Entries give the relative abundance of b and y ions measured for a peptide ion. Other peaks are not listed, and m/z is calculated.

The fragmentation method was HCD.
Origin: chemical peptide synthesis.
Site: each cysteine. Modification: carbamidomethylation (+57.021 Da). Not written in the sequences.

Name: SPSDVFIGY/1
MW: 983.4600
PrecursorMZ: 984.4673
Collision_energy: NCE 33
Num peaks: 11
182.081 2 y1
185.092 18 b2
239.103 5 y2
272.124 7 b3
352.187 4 y3
387.151 100 b4
486.219 90 b5
499.255 3 y4
633.288 58 b6
746.372 11 b7
803.393 2 b8

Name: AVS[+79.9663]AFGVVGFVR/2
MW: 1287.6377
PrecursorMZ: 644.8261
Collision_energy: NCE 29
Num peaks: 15
171.113 14 b2
175.119 5 y1
274.187 5 y2
338.111 9 b3
409.148 4 b4
421.256 4 y3
478.277 34 y4
556.217 1 b5
577.346 47 y5
676.414 17 y6
712.307 1 b7
733.436 100 y7
880.504 70 y8
951.541 14 y9
1118.539 14 y10

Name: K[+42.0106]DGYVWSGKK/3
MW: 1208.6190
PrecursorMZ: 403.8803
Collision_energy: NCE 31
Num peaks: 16
147.113 14 y1
210.134 5 y4(2+)
275.208 11 y2
286.140 33 b2
303.174 6 y5(2+)
332.229 24 y3
343.161 62 b3
352.708 2 y6(2+)
419.261 100 y4
434.240 1 y7(2+)
462.751 3 y8(2+)
506.225 37 b4
520.264 2 y9(2+)
605.341 60 y5
704.409 14 y6
867.472 1 y7

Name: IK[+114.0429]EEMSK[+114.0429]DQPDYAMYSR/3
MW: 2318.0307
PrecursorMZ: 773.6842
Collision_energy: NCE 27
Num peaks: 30
175.119 5 y1
243.140 4 b3(2+)
262.151 3 y2
356.229 8 b2
425.214 12 y3
485.272 5 b3
501.721 28 y8(2+)
537.766 4 b7(2+)
556.255 13 y4
565.750 2 y9(2+)
595.280 8 b8(2+)
614.314 4 b4
627.292 20 y5
659.309 8 b9(2+)
744.333 5 y11(2+)
745.355 14 b5
765.349 6 b11(2+)
787.849 4 y12(2+)
790.355 22 y6
832.387 6 b6
853.369 5 y13(2+)
905.382 14 y7
982.412 8 y15(2+)
1002.435 100 y8
1074.525 6 b7
1103.481 6 y16(2+)
1130.494 9 y9
1189.552 5 b8
1245.521 10 y10
1317.610 8 b9

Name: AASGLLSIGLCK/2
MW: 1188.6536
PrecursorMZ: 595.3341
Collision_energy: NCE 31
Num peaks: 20
143.081 29 b2
147.113 6 y1
230.114 9 b3
287.135 9 b4
307.143 39 y2
395.728 2 y7(2+)
400.219 20 b5
420.228 9 y3
452.270 1 y8(2+)
477.249 52 y4
513.303 5 b6
524.297 2 y10(2+)
590.333 29 y5
600.335 1 b7
677.365 100 y6
790.449 97 y7
903.533 13 y8
960.555 25 y9
1047.587 37 y10
1118.624 1 y11

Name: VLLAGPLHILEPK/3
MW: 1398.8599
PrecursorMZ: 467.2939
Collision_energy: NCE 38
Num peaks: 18
147.113 17 y1
213.160 37 b2
244.166 100 y2
326.244 2 b3
368.721 11 y6(2+)
373.208 3 y3
425.263 2 y7(2+)
473.790 10 y8(2+)
486.292 10 y4
502.300 16 y9(2+)
537.819 11 y10(2+)
594.361 2 y11(2+)
599.376 12 y5
736.435 16 y6
849.519 4 y7
946.572 3 y8
1003.594 5 y9
1074.631 4 y10

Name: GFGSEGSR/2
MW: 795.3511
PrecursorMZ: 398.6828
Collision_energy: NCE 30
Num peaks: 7
175.119 9 y1
205.097 14 b2
262.119 3 b3
319.172 19 y3
448.215 12 y4
535.247 15 y5
592.269 100 y6

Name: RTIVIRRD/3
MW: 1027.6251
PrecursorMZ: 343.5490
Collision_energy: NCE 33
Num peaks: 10
186.124 4 b3(2+)
258.156 34 b2
290.146 16 y2
329.703 14 y5(2+)
370.250 15 b6(2+)
371.240 100 b3
386.245 22 y6(2+)
436.769 52 y7(2+)
470.309 40 b4
583.393 12 b5

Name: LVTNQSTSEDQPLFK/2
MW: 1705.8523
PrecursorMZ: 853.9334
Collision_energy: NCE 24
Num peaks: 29
147.113 17 y1
213.160 37 b2
294.181 25 y2
314.207 16 b3
407.265 5 y3
428.250 13 b4
504.318 92 y4
556.309 32 b5
632.377 22 y5
640.312 13 y11(2+)
643.341 12 b6
697.333 15 y12(2+)
744.389 5 b7
747.404 23 y6
747.857 76 y13(2+)
797.391 7 y14(2+)
831.421 4 b8
876.446 21 y7
960.463 3 b9
963.478 50 y8
1064.526 55 y9
1075.490 6 b10
1151.558 100 y10
1203.549 15 b11
1279.616 24 y11
1393.659 19 y12
1413.686 4 b13
1494.707 29 y13
1560.754 3 b14

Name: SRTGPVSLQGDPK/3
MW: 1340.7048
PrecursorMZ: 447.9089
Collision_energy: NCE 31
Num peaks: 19
147.113 8 y1
201.608 1 b4(2+)
244.166 100 y2
250.135 20 b5(2+)
299.669 2 b6(2+)
329.182 8 y6(2+)
343.185 6 b7(2+)
359.193 1 y3
399.727 2 b8(2+)
402.210 32 b4
416.214 13 y4
499.262 3 b5
544.273 23 y5
598.331 22 b6
657.357 15 y6
685.363 28 b7
744.389 14 y7
798.447 6 b8
843.457 1 y8

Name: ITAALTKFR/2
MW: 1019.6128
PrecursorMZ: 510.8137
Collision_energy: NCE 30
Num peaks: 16
175.119 33 y1
215.139 43 b2
286.176 9 b3
322.187 8 y2
332.711 9 y5(2+)
357.213 23 b4
368.229 24 y6(2+)
403.748 70 y7(2+)
450.282 12 y3
454.272 100 y8(2+)
470.297 2 b5
551.330 47 y4
664.414 42 y5
735.451 38 y6
806.488 98 y7
907.536 34 y8

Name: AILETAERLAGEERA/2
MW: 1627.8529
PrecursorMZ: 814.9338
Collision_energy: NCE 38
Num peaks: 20
185.128 34 b2
246.156 13 y2
298.213 11 b3
375.199 30 y3
427.255 4 b4
451.246 13 y8(2+)
551.286 2 y10(2+)
561.263 10 y5
601.810 18 y11(2+)
632.300 10 y6
722.873 3 y13(2+)
728.383 2 b7
745.384 10 y7
770.410 9 b14(2+)
779.415 100 y14(2+)
884.484 12 b8
1068.605 3 b10
1125.626 3 b11
1254.669 14 b12
1383.711 5 b13